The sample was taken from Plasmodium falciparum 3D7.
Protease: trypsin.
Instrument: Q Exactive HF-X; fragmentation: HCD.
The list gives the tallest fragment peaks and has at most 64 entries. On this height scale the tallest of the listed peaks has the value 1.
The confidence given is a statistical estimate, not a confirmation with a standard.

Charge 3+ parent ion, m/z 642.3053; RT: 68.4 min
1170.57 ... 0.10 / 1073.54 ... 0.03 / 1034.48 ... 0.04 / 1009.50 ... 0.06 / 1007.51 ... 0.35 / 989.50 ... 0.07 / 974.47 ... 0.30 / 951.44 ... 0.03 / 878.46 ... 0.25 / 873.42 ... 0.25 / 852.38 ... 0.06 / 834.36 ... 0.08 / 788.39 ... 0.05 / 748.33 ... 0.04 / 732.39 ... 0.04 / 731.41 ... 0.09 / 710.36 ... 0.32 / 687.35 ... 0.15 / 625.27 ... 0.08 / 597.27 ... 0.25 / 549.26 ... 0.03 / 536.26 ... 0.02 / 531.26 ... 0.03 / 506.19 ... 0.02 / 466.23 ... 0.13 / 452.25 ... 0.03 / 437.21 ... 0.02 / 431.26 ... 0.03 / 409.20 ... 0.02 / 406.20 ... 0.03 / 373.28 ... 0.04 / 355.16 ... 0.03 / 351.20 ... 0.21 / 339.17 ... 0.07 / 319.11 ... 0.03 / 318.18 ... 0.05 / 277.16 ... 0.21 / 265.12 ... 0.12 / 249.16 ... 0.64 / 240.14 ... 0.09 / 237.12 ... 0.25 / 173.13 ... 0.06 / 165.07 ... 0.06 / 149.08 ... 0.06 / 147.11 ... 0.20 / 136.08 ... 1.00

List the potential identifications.
* EKQYTDSVTYLMDGFK - 99%

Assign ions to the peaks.
y1 +K 147.11, y3 +GF 351.20, y4 +D 466.23, y5 +M 597.27, y6 +L 710.36, y7 +Y 873.42, y7^2+ 437.21, y8 +T 974.47, y9 +V 1073.54, b4 549.26, b7 +TDS 852.38, b8 +V 951.44, y2-NH3 277.16, b2-H2O 240.14, b4-H2O 531.26, b7-H2O 834.36, b9-H2O 1034.48, internal YT-CO 237.12, internal YT 265.12, imm(Y) 136.08
Another precursor seems to contribute: LYEFENDLLK (2+, m/z 642.33): y3 373.28, b3 406.20, y7 878.46, y8 1007.51, y9 1170.57